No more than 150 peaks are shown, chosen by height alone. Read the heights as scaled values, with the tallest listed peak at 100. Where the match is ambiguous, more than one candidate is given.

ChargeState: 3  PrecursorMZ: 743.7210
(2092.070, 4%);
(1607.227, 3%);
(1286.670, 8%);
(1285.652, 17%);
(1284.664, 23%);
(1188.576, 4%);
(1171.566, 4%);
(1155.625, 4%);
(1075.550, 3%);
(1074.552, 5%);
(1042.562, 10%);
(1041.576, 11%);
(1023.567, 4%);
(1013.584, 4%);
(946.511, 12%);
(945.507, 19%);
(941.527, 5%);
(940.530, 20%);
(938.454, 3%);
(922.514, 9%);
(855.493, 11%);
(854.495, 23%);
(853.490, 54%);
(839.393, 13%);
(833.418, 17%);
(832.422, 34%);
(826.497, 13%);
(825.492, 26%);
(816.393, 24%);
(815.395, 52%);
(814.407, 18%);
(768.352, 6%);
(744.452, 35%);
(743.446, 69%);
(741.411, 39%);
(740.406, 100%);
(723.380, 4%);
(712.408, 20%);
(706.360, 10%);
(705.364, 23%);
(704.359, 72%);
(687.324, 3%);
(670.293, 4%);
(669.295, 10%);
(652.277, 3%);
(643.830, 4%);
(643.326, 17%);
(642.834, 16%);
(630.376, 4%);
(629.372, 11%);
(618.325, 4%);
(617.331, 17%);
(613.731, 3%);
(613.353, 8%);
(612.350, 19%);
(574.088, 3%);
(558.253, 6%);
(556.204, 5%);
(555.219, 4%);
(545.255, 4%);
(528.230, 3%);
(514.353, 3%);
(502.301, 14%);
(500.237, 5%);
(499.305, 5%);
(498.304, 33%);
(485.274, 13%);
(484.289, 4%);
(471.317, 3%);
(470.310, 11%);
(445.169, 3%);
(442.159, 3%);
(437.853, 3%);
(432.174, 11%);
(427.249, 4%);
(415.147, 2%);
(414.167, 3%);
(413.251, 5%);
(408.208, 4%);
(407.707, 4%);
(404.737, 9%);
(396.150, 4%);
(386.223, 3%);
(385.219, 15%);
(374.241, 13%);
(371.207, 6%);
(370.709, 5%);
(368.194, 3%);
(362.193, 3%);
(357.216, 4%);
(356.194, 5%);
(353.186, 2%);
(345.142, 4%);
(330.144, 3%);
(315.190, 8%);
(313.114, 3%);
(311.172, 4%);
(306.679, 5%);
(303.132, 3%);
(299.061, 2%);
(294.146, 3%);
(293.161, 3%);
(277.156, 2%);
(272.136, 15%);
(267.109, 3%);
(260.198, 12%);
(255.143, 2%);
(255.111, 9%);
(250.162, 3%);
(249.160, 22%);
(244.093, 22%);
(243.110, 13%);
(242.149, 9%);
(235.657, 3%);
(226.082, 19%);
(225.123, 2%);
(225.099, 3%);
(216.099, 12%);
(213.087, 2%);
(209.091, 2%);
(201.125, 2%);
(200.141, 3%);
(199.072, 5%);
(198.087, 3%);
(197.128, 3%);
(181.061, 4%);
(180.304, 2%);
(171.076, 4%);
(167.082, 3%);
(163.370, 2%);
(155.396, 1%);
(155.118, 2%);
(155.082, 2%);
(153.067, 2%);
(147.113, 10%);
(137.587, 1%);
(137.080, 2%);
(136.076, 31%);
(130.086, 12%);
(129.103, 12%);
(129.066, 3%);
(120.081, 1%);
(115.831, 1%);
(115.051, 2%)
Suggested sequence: N[Deamidated]RIINQISTNEIQSDQNLK
Chance of being right: 0.99
Close rivals: -
Theoretical neutral mass: 2228.1397 Da; Explained intensity: 66%; Bond coverage: 17 of 18; Protein match: Angiopoietin-related protein 2 (ANGPTL2, Q9UKU9); Location: 231-249; Measured neutral mass: 2228.141 Da; Stretches of unproven order: N1-R2
Ions assigned: 740.406 b6 | 704.359 y6 | 853.490 b7 | 815.395 y7-NH3 | 741.411 b6 13C | 832.422 y7 | 498.304 b4 | 816.393 y7-NH3 13C | 1284.664 b11 | 854.495 b7 13C | 705.364 y6 13C | 244.093 internal-NE | 940.530 b8 | 612.350 b5 | 226.082 internal-NE-H2O | 945.507 y8 | 814.407 y7-H2O | 617.331 y5 | 833.418 y7 13C | 642.834 b11++ | 272.136 b2 | 385.219 b3 | 502.301 y4 | 243.110 internal-NQ | 374.241 y3 | 485.274 y4-NH3 | 216.099 internal-TN | 129.103 y1-H2O | 260.198 y2 | 946.511 y8 13C | 130.086 y1-NH3 | 855.493 b7 13C2 | 432.174 internal-STNE | 1041.576 b9 | 470.310 a4 | 147.113 y1 | 255.111 b2-NH3 | 922.514 b8-H2O | 242.149 internal-QI | 613.353 b5 13C | 499.305 b4 13C | 941.527 b8 13C | 370.709 b6++ | 306.679 b5++ | 356.194 internal-INQ | 1074.552 y9 | 484.289 y4-H2O | 345.142 internal-TNE | 1013.584 a9 | 407.707 y7-H2O++ | 1023.567 b9-H2O | 408.208 y7-H2O++ 13C | 1188.576 y10 | 1155.625 b10 | 357.216 y3-NH3 | 1171.566 y10-NH3 | 427.249 b7++ | 723.380 b6-NH3 | 362.193 b6-NH3++ | 386.223 b3 13C | 1075.550 y9 13C | 198.087 internal-TN-H2O | 445.169 internal-SDQN | 687.324 y6-NH3 | 471.317 a4 13C | 303.132 internal-STN | 368.194 b3-NH3 | 201.125 internal-IS

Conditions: The sample analysed here came from Homo sapiens. For these spectra the fragmentation method was HCD.